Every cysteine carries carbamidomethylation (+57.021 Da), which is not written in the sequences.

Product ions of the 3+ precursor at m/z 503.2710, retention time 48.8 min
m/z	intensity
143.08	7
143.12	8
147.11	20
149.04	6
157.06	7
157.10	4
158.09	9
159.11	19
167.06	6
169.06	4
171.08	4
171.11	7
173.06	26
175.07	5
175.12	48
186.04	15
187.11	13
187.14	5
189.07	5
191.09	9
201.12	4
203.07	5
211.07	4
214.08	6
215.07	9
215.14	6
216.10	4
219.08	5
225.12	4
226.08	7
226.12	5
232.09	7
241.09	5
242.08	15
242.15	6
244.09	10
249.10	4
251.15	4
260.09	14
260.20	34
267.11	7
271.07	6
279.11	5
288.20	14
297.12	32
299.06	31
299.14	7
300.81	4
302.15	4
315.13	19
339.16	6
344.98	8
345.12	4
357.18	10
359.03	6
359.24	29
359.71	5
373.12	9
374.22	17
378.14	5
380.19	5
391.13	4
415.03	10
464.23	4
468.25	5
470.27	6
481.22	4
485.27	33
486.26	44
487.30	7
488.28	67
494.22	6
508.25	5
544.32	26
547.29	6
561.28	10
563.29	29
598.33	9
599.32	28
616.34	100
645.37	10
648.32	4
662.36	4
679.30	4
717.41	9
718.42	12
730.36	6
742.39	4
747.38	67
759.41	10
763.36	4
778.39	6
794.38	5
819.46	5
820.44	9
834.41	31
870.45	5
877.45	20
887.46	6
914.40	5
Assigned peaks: 175.12 = y1; 374.22 = y3; 487.30 = y4; 544.32 = y5; 645.37 = y6; 759.41 = y7; 887.46 = y8; 242.15 = b2; 508.25 = b4; 158.09 = y1-NH3; 470.27 = y4-NH3; 742.39 = y7-NH3; 870.45 = y8-NH3; 225.12 = b2-NH3
Plausible peptides:
* IQEHLQNTGLAQR, probability 90%
Error: +0.6 ppm | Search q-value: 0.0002 | Organism: Rattus norvegicus | Measured neutral mass: 1506.791 Da | Stretches of unproven order: I1-Q2, E3-H4, A11-Q12

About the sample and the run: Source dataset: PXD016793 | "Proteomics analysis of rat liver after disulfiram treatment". Organism(s): Rattus norvegicus. Recorded for this sample: strain: Sprague-Dawley; material: liver; treatment: none (standard diet alone); dose: 0 mg/kg body weight; medium: standard diet; time: 12 weeks. The peptides come from proteins digested with trypsin. Data were collected with HCD fragmentation on Q Exactive.